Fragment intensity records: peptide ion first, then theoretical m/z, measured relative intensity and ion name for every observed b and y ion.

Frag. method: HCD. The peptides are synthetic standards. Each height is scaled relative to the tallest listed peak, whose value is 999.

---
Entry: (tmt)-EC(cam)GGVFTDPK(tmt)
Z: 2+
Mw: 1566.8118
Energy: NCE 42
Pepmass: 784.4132
MZ: [359.21,376.28,473.33,519.24,576.26,588.36,633.29,732.35,879.42,980.47,1095.50]
relInt: [190,170,999,80,60,10,190,100,40,10,90]
assignment: ["b1","y1","y2","b2","b3","y3","b4","b5","b6","b7","b8"]

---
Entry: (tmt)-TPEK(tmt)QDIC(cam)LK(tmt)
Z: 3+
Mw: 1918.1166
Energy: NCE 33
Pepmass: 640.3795
MZ: [331.22,376.28,457.79,489.36,521.82,557.31,579.33,635.87,649.39,681.91,715.89,746.43,762.47,772.43,794.96,877.50,1005.56,1157.66]
relInt: [420,130,60,70,80,80,999,120,140,110,80,10,250,30,460,30,20,10]
assignment: ["b1","y1","b4++","y2","b5++","b3","b6++","b7++","y3","y7++","b8++","y8++","y4","b9++","y9++","y5","y6","b6"]

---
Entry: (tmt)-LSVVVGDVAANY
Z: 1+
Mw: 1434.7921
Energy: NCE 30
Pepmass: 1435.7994
MZ: [296.12,343.25,430.29,438.20,529.35,628.42,727.49,784.51,808.38,899.54,998.61,1069.65,1140.68,1254.73]
relInt: [20,470,380,10,739,999,529,130,10,609,200,150,50,20]
assignment: ["y2","b1","b2","y4","b3","b4","b5","b6","y8","b7","b8","b9","b10","b11"]

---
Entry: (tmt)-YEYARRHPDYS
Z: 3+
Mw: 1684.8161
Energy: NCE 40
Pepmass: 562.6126
MZ: [106.05,269.11,384.14,393.23,456.74,481.19,522.28,534.79,582.78,603.32,618.25,647.30,651.85,685.34,774.35,912.48]
relInt: [154,346,38,692,231,346,999,461,307,38,77,77,77,307,77,115]
assignment: ["y1","y2","y3","b1","b5++","y4","b2","b6++","y9++","b7++","y5","y10++","b8++","b3","y6","b5"]

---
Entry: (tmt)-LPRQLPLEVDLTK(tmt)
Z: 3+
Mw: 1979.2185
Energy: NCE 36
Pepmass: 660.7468
MZ: [343.25,362.74,376.28,419.28,477.32,588.87,590.41,638.40,695.92,705.43,802.98,804.50,819.49,837.55,933.55,1176.73,1390.83]
relInt: [193,97,258,97,387,741,548,161,999,483,97,226,322,97,97,97,64]
assignment: ["b1","b4++","y1","b5++","y2","b8++","y3","b9++","b10++","y4","b12++","y5","y12++","b5","y6","b8","b10"]

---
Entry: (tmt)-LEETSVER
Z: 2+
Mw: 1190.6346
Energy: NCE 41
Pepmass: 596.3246
MZ: [175.12,304.16,343.25,403.23,472.30,490.26,591.31,601.34,702.39,720.35,789.42,849.39,888.49]
relInt: [999,70,220,50,240,70,240,290,270,160,480,180,90]
assignment: ["y1","y2","b1","y3","b2","y4","y5","b3","b4","y6","b5","y7","b6"]

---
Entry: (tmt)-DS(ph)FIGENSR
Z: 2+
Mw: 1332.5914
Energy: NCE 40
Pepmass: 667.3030
MZ: [175.12,262.15,345.20,376.19,505.24,512.20,562.26,675.34,772.35,822.41]
relInt: [999,150,729,370,50,70,340,180,60,240]
assignment: ["y1","y2","b1","y3","y4","b2","y5","y6","b4","y7"]

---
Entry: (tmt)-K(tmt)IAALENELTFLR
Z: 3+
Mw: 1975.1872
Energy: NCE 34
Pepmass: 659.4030
MZ: [175.12,288.20,294.22,350.76,386.28,421.80,435.27,478.34,536.32,542.86,587.43,599.88,649.40,664.40,720.94,771.47,778.45,842.59,845.00,892.49,901.55,955.67,1021.53,1134.62,1205.65,1276.69,1389.77]
relInt: [420,50,220,340,739,789,70,559,150,659,30,310,330,999,370,380,70,70,70,320,100,30,220,100,120,70,40]
assignment: ["y1","y2","b1++","b2++","b3++","b4++","y3","b5++","y4","b6++","b1","b7++","y5","b8++","b9++","b10++","y6","b4","b11++","y7","b12++","b5","y8","y9","y10","y11","y12"]

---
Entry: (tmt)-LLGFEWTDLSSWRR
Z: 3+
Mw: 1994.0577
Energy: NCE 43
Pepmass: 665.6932
MZ: [166.11,175.12,259.15,302.67,331.22,343.25,346.19,402.73,456.34,460.24,510.76,513.36,603.80,660.43,668.33,691.36,741.86,770.37,789.47,804.45,826.91,910.98,919.47,975.55,1020.52,1076.60,1191.62,1206.60]
relInt: [10,919,20,70,30,699,130,999,410,70,60,899,160,629,20,130,20,60,859,120,80,30,110,60,40,10,110,10]
assignment: ["y2++","y1","y3++","y4++","y2","b1","y5++","y6++","b2","y7++","y8++","b3","y9++","b4","y10++","y5","y11++","y12++","b5","y6","y13++","b13++","y7","b6","y8","b7","b8","y9"]

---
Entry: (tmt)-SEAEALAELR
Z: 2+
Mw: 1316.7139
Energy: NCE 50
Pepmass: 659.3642
MZ: [175.12,288.20,317.20,417.25,446.24,488.28,517.28,601.37,646.32,672.40,717.36,830.45,872.48,901.48]
relInt: [999,579,220,30,460,40,360,20,869,60,539,90,30,20]
assignment: ["y1","y2","b1","y3","b2","y4","b3","y5","b4","y6","b5","b6","y8","b7"]